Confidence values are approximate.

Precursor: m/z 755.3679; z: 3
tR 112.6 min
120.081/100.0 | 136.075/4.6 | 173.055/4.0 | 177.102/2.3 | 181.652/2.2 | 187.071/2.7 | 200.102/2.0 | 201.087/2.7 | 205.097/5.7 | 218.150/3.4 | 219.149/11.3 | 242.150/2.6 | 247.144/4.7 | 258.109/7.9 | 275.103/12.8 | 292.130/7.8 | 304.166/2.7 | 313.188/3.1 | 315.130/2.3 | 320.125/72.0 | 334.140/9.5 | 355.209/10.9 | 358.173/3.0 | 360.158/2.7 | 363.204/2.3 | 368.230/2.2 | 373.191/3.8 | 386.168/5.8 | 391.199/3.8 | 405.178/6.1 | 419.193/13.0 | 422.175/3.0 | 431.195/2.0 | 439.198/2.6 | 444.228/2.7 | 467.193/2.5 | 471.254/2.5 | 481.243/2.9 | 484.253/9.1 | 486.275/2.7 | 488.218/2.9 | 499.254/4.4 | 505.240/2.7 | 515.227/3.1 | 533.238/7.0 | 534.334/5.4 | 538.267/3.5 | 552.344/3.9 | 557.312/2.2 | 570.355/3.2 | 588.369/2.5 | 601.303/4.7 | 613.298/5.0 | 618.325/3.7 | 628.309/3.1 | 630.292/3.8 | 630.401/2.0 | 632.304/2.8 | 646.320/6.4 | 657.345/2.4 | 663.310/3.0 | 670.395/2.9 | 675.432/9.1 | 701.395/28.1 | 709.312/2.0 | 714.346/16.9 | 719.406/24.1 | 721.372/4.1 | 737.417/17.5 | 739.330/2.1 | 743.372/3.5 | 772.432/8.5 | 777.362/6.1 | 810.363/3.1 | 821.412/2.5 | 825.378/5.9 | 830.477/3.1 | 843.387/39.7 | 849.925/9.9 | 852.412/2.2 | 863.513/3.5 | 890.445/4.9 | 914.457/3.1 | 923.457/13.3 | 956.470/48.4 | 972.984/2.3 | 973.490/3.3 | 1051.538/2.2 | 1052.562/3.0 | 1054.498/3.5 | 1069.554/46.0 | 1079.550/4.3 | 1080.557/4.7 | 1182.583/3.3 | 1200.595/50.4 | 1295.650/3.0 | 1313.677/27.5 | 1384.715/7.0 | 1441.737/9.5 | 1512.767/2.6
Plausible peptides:
* DGFVFGEAGALMLIETEEHAK	confident, 99%
Elemental formula: C101H154N24O33S | Monoisotopic mass: 2263.0831 Da | Cleavages seen: 18 of 20 | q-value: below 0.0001 | Precursor neutral mass: 2263.082 Da
Explained peaks: 218.150 -> y2 +AK | 355.209 -> y3 +H | 484.253 -> y4 +E | 613.298 -> y5 +E | 714.346 -> y6 +T | 843.387 -> y7 +E | 956.470 -> y8 +I | 1069.554 -> y9 +L | 1200.595 -> y10 +M | 1313.677 -> y11 +L | 657.345 -> y11 2+ | 1384.715 -> y12 +A | 1441.737 -> y13 +G | 721.372 -> y13 2+ | 1512.767 -> y14 +A | 821.412 -> y15 2+ +E | 849.925 -> y16 2+ +G | 923.457 -> y17 2+ +F | 972.984 -> y18 2+ +V | 173.055 -> b2 +DG | 320.125 -> b3 +F | 419.193 -> b4 +V | 825.378 -> y7-H2O | 1051.538 -> y9-H2O | 1182.583 -> y10-H2O | 914.457 -> y17-H2O 2+ | 292.130 -> a3 | 391.199 -> a4 | 177.102 -> int(GF-CO) | 187.071 -> int(GE) | 200.102 -> int(AGA) | 201.087 -> int(EA) | 205.097 -> int(GF) | 219.149 -> int(FV-CO) | 242.150 -> int(GAL) | 247.144 -> int(FV) | 258.109 -> int(GEA) | 304.166 -> int(GFV) | 313.188 -> int(AGAL) | 315.130 -> int(GEAG) | 334.140 -> int(FGE) | 373.191 -> int(GALM) | 405.178 -> int(FGEA) | 120.081 -> immonium F | 973.490 -> y18 2+ isotope

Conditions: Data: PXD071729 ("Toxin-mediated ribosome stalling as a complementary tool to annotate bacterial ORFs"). The material is from Mycobacterium tuberculosis H37Rv. The digesting enzyme was trypsin. Instrument used: Orbitrap Eclipse.